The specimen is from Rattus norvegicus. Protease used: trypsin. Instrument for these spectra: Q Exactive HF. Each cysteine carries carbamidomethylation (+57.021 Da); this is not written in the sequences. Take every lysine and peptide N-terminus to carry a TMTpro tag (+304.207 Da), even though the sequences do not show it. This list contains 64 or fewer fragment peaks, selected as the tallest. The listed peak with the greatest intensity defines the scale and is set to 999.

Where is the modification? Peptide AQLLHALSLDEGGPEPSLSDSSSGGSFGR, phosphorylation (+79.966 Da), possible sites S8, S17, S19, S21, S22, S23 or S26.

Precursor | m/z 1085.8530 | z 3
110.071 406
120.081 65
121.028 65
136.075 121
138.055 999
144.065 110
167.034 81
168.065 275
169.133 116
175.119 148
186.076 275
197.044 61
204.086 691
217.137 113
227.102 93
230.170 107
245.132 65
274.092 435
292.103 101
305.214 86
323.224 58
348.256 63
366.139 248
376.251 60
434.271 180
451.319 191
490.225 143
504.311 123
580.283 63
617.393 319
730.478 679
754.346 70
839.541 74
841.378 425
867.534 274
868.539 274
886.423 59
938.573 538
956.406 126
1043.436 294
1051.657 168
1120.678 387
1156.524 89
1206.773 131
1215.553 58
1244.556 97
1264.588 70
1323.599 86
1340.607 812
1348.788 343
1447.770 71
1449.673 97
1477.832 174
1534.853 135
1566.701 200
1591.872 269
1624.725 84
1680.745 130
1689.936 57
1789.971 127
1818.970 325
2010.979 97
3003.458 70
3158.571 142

Fits S8, not S17: y14 at 1340.607, y16 at 1566.701 and y18 at 1680.745. Supporting ion data: y11 at 1043.436, y14 at 1340.607 and y16 at 1566.701. Fit: S8, not S19. The signal assigned to y9 at 841.378, y11 at 1043.436 and y14 at 1340.607 is compatible with S8 and not with S21. The location is S8: AQLLHALS(ph)LDEGGPEPSLSDSSSGGSFGR.

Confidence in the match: 99%
Annotated peaks: 110.07 -> imm H; 120.08 -> imm F; 175.12 -> y1; 227.10 -> internal PE; 305.21 -> whole tag; 348.26 -> a1; 376.25 -> b1; 434.27 -> b5(2+); 504.31 -> b2; 580.28 -> y6; 617.39 -> b3; 730.48 -> b4; 754.35 -> y8; 839.54 -> a5; 841.38 -> y9; 867.53 -> b5; 868.54 -> b5+i; 938.57 -> b6; 956.41 -> y10; 1043.44 -> y11; 1051.66 -> b7; 1120.68 -> b8-H3PO4; 1156.52 -> y12; 1340.61 -> y14; 1348.79 -> b10-H3PO4; 1477.83 -> b11-H3PO4; 1534.85 -> b12-H3PO4; 1566.70 -> y16; 1591.87 -> b13-H3PO4; 1680.75 -> y18